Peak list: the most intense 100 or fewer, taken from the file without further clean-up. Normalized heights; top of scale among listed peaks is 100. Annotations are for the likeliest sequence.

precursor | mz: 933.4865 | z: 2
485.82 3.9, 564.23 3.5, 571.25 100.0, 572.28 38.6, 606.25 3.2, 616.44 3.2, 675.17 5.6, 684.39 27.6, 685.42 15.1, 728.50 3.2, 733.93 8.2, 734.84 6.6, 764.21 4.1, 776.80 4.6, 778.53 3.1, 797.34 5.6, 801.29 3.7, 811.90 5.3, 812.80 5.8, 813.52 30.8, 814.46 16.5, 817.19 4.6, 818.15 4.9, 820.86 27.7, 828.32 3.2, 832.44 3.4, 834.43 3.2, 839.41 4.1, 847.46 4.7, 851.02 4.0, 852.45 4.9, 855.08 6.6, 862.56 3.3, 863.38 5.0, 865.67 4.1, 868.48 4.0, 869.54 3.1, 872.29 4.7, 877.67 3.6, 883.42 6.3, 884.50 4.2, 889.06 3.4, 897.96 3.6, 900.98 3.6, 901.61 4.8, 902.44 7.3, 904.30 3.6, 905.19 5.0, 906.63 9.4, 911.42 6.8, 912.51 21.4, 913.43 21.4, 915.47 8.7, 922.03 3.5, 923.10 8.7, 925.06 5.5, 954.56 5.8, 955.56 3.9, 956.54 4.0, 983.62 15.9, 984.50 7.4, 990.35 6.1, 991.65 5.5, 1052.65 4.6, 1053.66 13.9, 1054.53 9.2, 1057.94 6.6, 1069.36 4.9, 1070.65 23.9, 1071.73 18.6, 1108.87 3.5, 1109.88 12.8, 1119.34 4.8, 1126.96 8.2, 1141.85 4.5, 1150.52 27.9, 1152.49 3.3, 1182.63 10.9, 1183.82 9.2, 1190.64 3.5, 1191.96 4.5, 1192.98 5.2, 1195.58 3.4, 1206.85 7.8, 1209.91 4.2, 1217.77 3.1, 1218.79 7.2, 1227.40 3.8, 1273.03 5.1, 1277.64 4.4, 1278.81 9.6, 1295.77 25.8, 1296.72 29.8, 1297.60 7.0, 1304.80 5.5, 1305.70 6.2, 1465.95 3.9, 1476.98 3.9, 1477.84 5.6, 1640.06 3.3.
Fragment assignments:
y5 571.25
y6 684.39
y7 813.52
y8 912.51
y9 983.62
y10 1070.65
y11 1217.77
y12 1304.80
y15^2 820.86
b8 883.42
b9 954.56
b10 1053.66
b11 1182.63
b12 1295.77
y10-H2O 1052.65
b7-H2O 778.53
b12-H2O 1277.64
y5 isotope 572.28
y6 isotope 685.42
y7 isotope 814.46
b8 isotope 884.50
b9 isotope 955.56
y9 isotope 984.50
b10 isotope 1054.53
y10 isotope 1071.73
b11 isotope 1183.82
Putative peptide: ILYGDSFSAVEIPEAVR
ID confidence: 0.99
Calculated monoisotopic mass: 1864.9571 Da
Error: +0.7 ppm
Intensity explained: 51%
Taxon: Paratrimastix pyriformis
Precursor neutral mass: 1864.958 Da
Order not shown by the fragments: Y3-D5, P13-R17

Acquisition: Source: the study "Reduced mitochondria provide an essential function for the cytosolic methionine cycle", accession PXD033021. Sample species: Paratrimastix pyriformis. Conditions of this sample: material: cells; tmt channels: differential centrifugation subcellular fractions (LOPIT). Protein cleavage by trypsin. Instrument and fragmentation method: Orbitrap Fusion, CID. Fragment m/z values are accurate only to about 0.5.